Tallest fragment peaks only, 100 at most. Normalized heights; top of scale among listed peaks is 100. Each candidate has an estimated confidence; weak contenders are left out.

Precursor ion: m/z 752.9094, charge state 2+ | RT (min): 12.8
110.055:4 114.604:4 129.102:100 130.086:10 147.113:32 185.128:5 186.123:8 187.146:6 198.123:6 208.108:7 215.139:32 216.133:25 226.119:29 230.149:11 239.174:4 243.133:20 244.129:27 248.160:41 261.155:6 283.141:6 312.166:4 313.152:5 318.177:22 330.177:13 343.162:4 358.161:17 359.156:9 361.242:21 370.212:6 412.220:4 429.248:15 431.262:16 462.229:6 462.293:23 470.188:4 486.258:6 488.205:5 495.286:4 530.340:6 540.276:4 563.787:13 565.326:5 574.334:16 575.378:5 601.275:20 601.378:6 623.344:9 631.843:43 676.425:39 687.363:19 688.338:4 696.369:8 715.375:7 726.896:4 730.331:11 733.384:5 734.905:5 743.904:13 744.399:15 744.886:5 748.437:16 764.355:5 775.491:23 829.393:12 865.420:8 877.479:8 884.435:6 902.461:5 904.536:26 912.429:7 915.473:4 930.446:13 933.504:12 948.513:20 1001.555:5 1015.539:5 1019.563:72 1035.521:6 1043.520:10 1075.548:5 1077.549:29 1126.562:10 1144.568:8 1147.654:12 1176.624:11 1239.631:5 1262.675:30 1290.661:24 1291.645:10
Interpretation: LEDKDEVTLTLTK - 0.99
Mods: none | Theoretical neutral mass: 1503.8032 Da | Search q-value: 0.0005 | Measured neutral mass: 1503.804 Da
Interpreted peaks:
- 129.102: y1-H2O
- 130.086: y1-NH3
- 147.113: y1
- 215.139: a2
- 216.133: internal DK-CO
- 230.149: y2-H2O
- 243.133: b2
- 244.129: internal DK
- 248.160: y2
- 358.161: b3
- 359.156: internal DKD
- 361.242: y3
- 462.293: y4
- 486.258: b4
- 563.787: b10-H2O++
- 565.326: y10-H2O++
- 574.334: y10++
- 575.378: y5
- 601.275: b5
- 623.344: y11-NH3++
- 631.843: y11++
- 676.425: y6
- 687.363: y12-H2O++
- 696.369: y12++
- 730.331: b6
- 743.904: prec-H2O++
- 744.399: prec-NH3++
- 775.491: y7
- 829.393: b7
- 904.536: y8
- 912.429: b8-H2O
- 930.446: b8
- 1001.555: y9-H2O
- 1019.563: y9
- 1043.520: b9
- 1126.562: b10-H2O
- 1144.568: b10
- 1147.654: y10
- 1239.631: b11-H2O
- 1262.675: y11

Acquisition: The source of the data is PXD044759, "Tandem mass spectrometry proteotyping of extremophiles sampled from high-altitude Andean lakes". Sample conditions: organism: unclassified Chromatiaceae bacterium; strain: isolate SS13; material: cells. The proteins had been digested by trypsin. Run on Q Exactive HF.